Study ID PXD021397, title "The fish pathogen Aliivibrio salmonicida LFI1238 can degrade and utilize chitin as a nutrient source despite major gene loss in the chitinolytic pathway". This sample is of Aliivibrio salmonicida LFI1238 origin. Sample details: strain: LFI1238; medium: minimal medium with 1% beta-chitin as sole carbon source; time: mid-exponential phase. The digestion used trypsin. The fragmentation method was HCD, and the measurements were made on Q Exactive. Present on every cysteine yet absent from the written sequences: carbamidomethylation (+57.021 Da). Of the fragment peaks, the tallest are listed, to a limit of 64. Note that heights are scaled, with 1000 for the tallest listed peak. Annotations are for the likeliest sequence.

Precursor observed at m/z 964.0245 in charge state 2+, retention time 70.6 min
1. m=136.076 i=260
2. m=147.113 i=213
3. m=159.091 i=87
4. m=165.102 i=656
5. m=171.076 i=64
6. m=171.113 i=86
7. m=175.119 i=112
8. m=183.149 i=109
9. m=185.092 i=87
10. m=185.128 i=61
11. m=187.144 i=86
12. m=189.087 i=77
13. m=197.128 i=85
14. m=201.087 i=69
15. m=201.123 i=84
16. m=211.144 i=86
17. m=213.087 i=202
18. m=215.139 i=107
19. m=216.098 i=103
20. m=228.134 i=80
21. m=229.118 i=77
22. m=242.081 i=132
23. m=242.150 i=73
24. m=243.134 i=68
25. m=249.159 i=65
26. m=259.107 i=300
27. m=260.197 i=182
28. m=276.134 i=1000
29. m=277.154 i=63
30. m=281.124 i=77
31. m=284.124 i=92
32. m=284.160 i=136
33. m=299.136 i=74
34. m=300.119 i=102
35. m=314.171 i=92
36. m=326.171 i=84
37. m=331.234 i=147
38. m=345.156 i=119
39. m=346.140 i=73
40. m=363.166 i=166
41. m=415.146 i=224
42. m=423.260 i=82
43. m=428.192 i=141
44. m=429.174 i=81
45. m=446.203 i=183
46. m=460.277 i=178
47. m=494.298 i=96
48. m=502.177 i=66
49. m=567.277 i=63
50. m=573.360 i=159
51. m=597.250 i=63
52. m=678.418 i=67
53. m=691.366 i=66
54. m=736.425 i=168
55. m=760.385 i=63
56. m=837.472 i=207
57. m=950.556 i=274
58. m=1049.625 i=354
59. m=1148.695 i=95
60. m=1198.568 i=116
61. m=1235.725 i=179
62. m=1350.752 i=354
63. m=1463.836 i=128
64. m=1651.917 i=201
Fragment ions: 147.113 y1 +K, 260.197 y2 +L, 331.234 y3 +A, 460.277 y4 +E, 573.360 y5 +L, 736.425 y6 +Y, 837.472 y7 +T, 950.556 y8 +L, 1049.625 y9 +V, 1148.695 y10 +V, 1235.725 y11 +S, 1350.752 y12 +D, 1463.836 y13 +I, 1651.917 y15 +ST, 276.134 b2 +FQ, 363.166 b3 +S, 259.107 b2-NH3, 345.156 b3-H2O, 346.140 b3-NH3, 446.203 b4-H2O, 171.076 internal-ST-H2O, 185.128 internal-AL, 187.144 internal-TI-CO, 189.087 internal-ST, 197.128 internal-TI-H2O, 201.087 internal-EA, 201.123 internal-ID-CO, 215.139 internal-TI, 216.098 internal-QS, 229.118 internal-ID, 243.134 internal-LE, 249.159 internal-YL-CO, 277.154 internal-YL, 314.171 internal-LEA, 136.076 imm Y
Leading candidate: FQSTIDSVVLTYLEALK (firm, 99%)
Error: -0.3 ppm | Intensity explained: 64% | Cleavages seen: 15 of 16 | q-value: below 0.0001 | Protein: D-2-hydroxyglutarate dehydrogenase (VSAL_I2062, B6EHT4) | Location: 7-23 | Neutral mass: 1926.034 Da | Residues whose order the peaks leave open: F1-Q2